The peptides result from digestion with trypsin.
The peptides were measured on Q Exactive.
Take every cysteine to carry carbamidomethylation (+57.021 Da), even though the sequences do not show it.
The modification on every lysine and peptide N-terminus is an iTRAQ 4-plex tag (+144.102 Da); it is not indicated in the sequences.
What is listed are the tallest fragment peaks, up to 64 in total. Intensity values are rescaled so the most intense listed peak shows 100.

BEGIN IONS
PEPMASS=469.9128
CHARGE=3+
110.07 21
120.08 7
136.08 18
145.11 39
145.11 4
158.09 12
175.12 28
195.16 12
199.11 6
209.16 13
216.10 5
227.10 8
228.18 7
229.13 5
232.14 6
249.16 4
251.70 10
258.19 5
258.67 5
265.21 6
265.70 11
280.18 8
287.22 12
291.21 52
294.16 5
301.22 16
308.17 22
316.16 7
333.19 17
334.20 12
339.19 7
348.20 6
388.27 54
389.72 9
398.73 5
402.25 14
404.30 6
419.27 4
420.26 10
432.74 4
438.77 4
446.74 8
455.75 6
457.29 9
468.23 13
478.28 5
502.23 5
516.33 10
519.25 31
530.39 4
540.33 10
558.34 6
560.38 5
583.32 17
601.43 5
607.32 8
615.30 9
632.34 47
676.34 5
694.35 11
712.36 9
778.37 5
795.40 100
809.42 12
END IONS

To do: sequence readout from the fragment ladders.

The precursor at m/z 469.9128 with charge 3+ has a neutral mass of 1406.717 Da.

y ladder, read from the C-terminal end, beginning with water plus a proton (19.018):
y1 291.21: +272.19 = K(+144.10)
y2 419.27: +128.06 = Q
y3 516.33: +97.06 = P
Between the last y ion and the whole peptide (MH+): 891.39 = a gap, left open

The b ions, taken from the N-terminus, build up from a proton (1.007):
b2 339.19: +338.18 = a gap that fits G + H, after taking off the terminal +144.10 (order open)
b3 468.23: +129.04 = E
b4 615.30: +147.07 = F
b5 778.37: +163.07 = Y

b 778.37 plus y 516.33 differs from the neutral mass plus two protons by 114.03 = N

Reading, N- to C-terminus: <gap 338.18>EFYNPQK (unresolved stretches are given as masses).

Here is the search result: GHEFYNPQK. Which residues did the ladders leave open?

338.18: (itraq4)-GH, 338.182 by calculation
Total: 1406.719 Da calculated, 1406.717 Da from the precursor.

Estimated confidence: very high, 99%
Fragment matches: 110.07 [imm(H)]; 120.08 [imm(F)]; 136.08 [imm(Y)]; 145.11 [whole tag]; 258.67 [y3^2]; 291.21 [y1]; 339.19 [b2]; 402.25 [y2-NH3]; 419.27 [y2]; 468.23 [b3]; 516.33 [y3]; 615.30 [b4]; 778.37 [b5]